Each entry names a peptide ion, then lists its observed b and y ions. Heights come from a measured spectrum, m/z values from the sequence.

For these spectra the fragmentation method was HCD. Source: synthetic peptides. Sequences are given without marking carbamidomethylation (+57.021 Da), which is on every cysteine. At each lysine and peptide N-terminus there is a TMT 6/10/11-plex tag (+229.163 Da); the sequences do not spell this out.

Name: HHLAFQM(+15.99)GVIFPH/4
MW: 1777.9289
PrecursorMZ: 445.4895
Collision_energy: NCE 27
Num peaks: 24
156.08 35 y1
252.65 11 b2^2
253.13 100 y2
257.14 4 y4^2
309.19 18 b3^2
321.85 16 b6^3
344.71 32 b4^2
367.23 13 b1
370.86 24 b7^3
389.87 2 b8^3
400.20 17 y3
418.24 33 b5^2
482.27 92 b6^2
504.29 14 b2
513.28 35 y4
555.79 20 b7^2
584.30 50 b8^2
612.35 3 y5
617.37 7 b3
633.83 3 b9^2
669.37 7 y6
688.41 8 b4
835.48 6 b5
963.54 1 b6

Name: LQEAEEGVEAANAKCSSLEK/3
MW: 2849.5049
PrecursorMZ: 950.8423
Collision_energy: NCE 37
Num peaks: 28
343.25 89 b1
376.28 100 y1
471.31 47 b2
505.32 31 y2
600.36 59 b3
618.40 17 y3
655.38 17 y7^2
671.39 41 b4
690.90 27 y8^2
705.43 27 y4
747.92 19 y9^2
792.47 30 y5
800.44 48 b5
818.96 35 y11^2
883.48 23 y12^2
929.48 57 b6
950.01 16 b14^2
952.50 54 y6
961.52 47 y14^2
986.50 46 b7
1026.05 14 y15^2
1085.57 18 b8
1126.09 24 y17^2
1190.61 16 y18^2
1214.61 20 b9
1238.13 13 b19^2
1254.64 15 y19^2
1285.65 16 b10

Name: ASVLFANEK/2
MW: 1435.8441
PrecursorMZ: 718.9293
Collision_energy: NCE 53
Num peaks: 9
301.21 63 b1
376.28 14 y1
388.24 100 b2
487.31 41 b3
505.32 4 y2
600.39 18 b4
619.36 2 y3
690.40 2 y4
747.46 4 b5

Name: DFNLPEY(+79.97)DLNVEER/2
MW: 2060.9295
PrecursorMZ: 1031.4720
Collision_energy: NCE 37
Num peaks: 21
175.12 39 y1
304.16 35 y2
345.20 61 b1
433.20 12 y3
492.27 26 b2
532.27 11 y4
606.31 100 b3
646.32 10 y5
672.28 2 y10^2
719.39 71 b4
759.40 55 y6
816.45 3 b5
874.43 5 y7
945.49 10 b6
1117.46 6 y8
1303.54 13 b8
1343.55 34 y10
1456.64 5 y11
1530.67 2 b10
1570.68 2 y12
1717.75 5 y13

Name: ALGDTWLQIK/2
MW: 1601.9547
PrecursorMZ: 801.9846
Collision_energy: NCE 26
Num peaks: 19
301.21 39 b1
376.28 68 y1
414.29 34 b2
471.31 11 b3
489.36 34 y2
586.34 100 b4
617.42 35 y3
651.88 3 y9^2
687.39 22 b5
730.50 23 y4
873.47 25 b6
916.58 15 y5
986.55 27 b7
1017.63 70 y6
1114.61 36 b8
1132.66 7 y7
1189.68 30 y8
1227.69 29 b9
1302.76 21 y9

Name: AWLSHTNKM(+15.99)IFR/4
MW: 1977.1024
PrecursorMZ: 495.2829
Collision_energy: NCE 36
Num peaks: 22
175.12 27 y1
301.21 38 b1
322.19 5 y2
412.73 11 b5^2
431.24 7 y8^3
435.27 5 y3
463.26 11 b6^2
466.27 14 b8^3
470.29 11 y5^2
487.29 100 b2
515.29 5 b9^3
520.28 4 b7^2
527.31 16 y6^2
577.83 34 y7^2
582.31 1 y4
600.37 66 b3
602.00 3 b11^3
646.36 10 y8^2
687.40 79 b4
689.88 11 y9^2
746.42 3 y10^2
824.46 1 b5

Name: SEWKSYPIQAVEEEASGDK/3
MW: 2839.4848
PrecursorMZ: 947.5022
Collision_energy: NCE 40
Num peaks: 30
317.20 9 b1
376.28 92 y1
446.24 24 b2
491.30 11 y2
495.29 12 b4^2
538.81 36 b5^2
548.32 27 y3
620.34 100 b6^2
632.32 10 b3
635.36 41 y4
668.87 26 b7^2
706.39 37 y5
725.41 38 b8^2
789.44 59 b9^2
824.96 27 b10^2
835.44 22 y6
874.49 8 b11^2
939.01 7 b12^2
964.48 21 y7
989.58 18 b4
1003.54 3 b13^2
1076.61 19 b5
1093.52 30 y8
1192.59 13 y9
1239.68 20 b6
1263.63 15 y10
1336.73 3 b7
1391.69 4 y11
1449.81 6 b8
1601.82 5 y13

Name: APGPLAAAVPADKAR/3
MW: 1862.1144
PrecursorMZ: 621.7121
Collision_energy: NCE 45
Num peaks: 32
175.12 18 y1
246.16 3 y2
301.21 39 b1
302.21 16 y3^2
359.72 1 y4^2
398.26 3 b2
443.77 16 y6^2
455.28 100 b3
493.30 2 y7^2
528.82 1 y8^2
552.33 1 b4
564.34 2 y9^2
599.86 3 y10^2
603.41 26 y3
665.42 31 b5
704.93 1 y12^2
718.44 4 y4
733.44 2 y13^2
736.46 21 b6
781.96 1 y14^2
789.48 4 y5
807.49 16 b7
878.53 8 b8
886.53 54 y6
977.60 1 b9
985.60 8 y7
1056.64 11 y8
1127.67 12 y9
1198.71 10 y10
1311.79 3 y11
1408.85 2 y12
1465.87 2 y13

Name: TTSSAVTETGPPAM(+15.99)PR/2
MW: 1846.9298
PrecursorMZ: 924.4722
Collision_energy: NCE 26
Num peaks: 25
175.12 6 y1
272.17 36 y2
331.22 57 b1
419.21 7 y3
432.27 31 b2
519.30 35 b3
587.30 6 y5
606.33 34 b4
677.37 73 b5
684.35 47 y6
741.37 42 y7
776.44 100 b6
842.42 78 y8
877.48 44 b7
971.46 23 y9
1006.53 81 b8
1072.51 64 y10
1107.57 65 b9
1164.59 67 b10
1171.58 36 y11
1242.61 22 y12
1416.68 21 y14
1429.74 14 b13
1517.73 34 y15
1576.77 21 b14

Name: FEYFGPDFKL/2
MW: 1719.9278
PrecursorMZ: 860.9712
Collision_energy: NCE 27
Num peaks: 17
377.24 31 b1
489.36 13 y2
506.28 54 b2
526.80 2 y7^2
636.43 100 y3
669.34 40 b3
751.46 2 y4
795.42 61 b9^2
816.41 44 b4
848.51 26 y5
873.43 22 b5
905.53 43 y6
1052.60 21 y7
1085.51 42 b7
1215.66 15 y8
1232.58 3 b8
1344.70 9 y9

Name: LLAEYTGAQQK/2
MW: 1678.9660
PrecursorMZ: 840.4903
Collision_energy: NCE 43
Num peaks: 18
343.25 100 b1
376.28 38 y1
456.34 65 b2
504.33 24 y2
527.38 40 b3
632.39 11 y3
656.42 53 b4
703.43 7 y4
760.45 17 y5
819.48 12 b5
861.50 15 y6
920.53 7 b6
977.55 9 b7
1024.56 7 y7
1048.59 7 b8
1153.61 3 y8
1176.65 3 b9
1224.64 5 y9

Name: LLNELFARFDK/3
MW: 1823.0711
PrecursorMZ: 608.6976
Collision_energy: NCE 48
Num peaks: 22
343.25 98 b1
376.28 100 y1
397.74 4 y4^2
433.26 4 y5^2
456.34 47 b2
491.30 27 y2
506.79 3 y6^2
563.33 10 y7^2
570.38 67 b3
593.86 5 b8^2
627.86 2 y8^2
638.37 34 y3
667.40 1 b9^2
684.88 4 y9^2
699.42 86 b4
724.91 7 b10^2
741.42 7 y10^2
812.51 27 b5
865.51 2 y5
959.58 6 b6
1012.58 2 y6
1030.61 4 b7

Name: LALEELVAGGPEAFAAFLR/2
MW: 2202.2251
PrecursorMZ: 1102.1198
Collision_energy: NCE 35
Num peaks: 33
175.12 28 y1
288.20 5 y2
343.25 64 b1
414.29 78 b2
435.27 6 y3
506.31 7 y4
527.38 46 b3
577.35 9 y5
656.42 55 b4
724.41 7 y6
785.46 100 b5
795.45 30 y7
898.54 84 b6
924.49 2 y8
997.61 63 b7
1021.55 18 y9
1068.65 38 b8
1078.57 21 y10
1125.67 17 b9
1135.59 58 y11
1182.69 21 b10
1206.63 80 y12
1305.69 49 y13
1408.79 4 b12
1418.78 35 y14
1479.83 4 b13
1547.82 31 y15
1626.89 2 b14
1676.86 29 y16
1697.93 2 b15
1768.97 2 b16
1789.95 20 y17
1860.99 28 y18

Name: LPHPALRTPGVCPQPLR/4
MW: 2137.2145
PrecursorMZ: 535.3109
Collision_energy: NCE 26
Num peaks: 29
175.12 7 y1
193.13 2 y3^2
288.20 1 y2
289.19 39 b3^2
305.69 31 y5^2
337.71 2 b4^2
343.25 25 b1
372.57 2 b8^3
373.23 8 b5^2
385.26 28 y3
385.70 18 y6^2
423.93 2 b10^3
440.31 18 b2
456.95 10 b11^3
510.29 54 b12^3
513.31 6 y4
521.29 100 y14^3
577.37 89 b3
585.33 9 b14^3
610.37 76 y5
635.39 6 b10^2
640.85 1 y11^2
655.37 1 b16^3
684.92 23 b11^2
697.39 14 y12^2
732.91 12 y13^2
764.93 12 b12^2
770.40 7 y6
781.44 55 y14^2